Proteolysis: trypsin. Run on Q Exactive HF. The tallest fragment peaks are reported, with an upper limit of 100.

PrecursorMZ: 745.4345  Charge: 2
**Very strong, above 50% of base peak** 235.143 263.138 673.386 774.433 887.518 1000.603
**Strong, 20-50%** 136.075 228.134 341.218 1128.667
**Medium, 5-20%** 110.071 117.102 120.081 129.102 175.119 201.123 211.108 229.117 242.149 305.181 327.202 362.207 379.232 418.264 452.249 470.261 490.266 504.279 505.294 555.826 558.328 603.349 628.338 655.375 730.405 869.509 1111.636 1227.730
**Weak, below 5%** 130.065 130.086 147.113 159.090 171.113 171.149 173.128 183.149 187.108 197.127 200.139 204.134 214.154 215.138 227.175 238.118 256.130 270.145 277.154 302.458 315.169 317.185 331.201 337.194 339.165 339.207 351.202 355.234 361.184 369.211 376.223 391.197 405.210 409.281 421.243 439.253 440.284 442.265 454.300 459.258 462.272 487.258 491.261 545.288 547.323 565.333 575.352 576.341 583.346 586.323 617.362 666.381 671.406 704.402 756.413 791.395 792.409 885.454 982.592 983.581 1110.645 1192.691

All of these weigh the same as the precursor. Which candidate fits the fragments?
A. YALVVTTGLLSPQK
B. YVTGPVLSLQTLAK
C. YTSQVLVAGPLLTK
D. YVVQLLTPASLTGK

Option D.

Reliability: very strong
Labelled peaks: y(1) (147.113), y(2) (204.134), y(3) (305.181), y(4) (418.264), y(5) (505.294), y(7) (673.386), y(7)^2 (337.194), y(8) (774.433), y(9) (887.518), y(10) (1000.603), y(11) (1128.667), y(12) (1227.730), b(2) (263.138), b(3) (362.207), b(4) (490.266), b(5) (603.349), y(1)-H2O (129.102), y(1)-NH3 (130.086), y(2)-NH3 (187.108), y(6)-H2O (558.328), y(7)-H2O (655.375), y(9)-H2O (869.509), y(10)-H2O (982.592), y(10)-NH3 (983.581), y(11)-H2O (1110.645), y(11)-NH3 (1111.636), y(11)-H2O^2 (555.826), b(5)-NH3 (586.323), a(2) (235.143), a(4) (462.272), a(5) (575.352), SL-CO internal (173.128), LT-H2O internal (197.127), VQ-CO internal (200.139), SL internal (201.123), QL-CO internal (214.154), LT internal (215.138), LL internal (227.175), VQ internal (228.134), PAS-H2O internal (238.118), QL internal (242.149), PAS internal (256.130), TPA internal (270.145), VVQ internal (327.202), VQL internal (341.218), QLL internal (355.234), PASL internal (369.211), VVQL internal (440.284), VQLL internal (454.300), PASLT internal (470.261), immonium Y (136.075)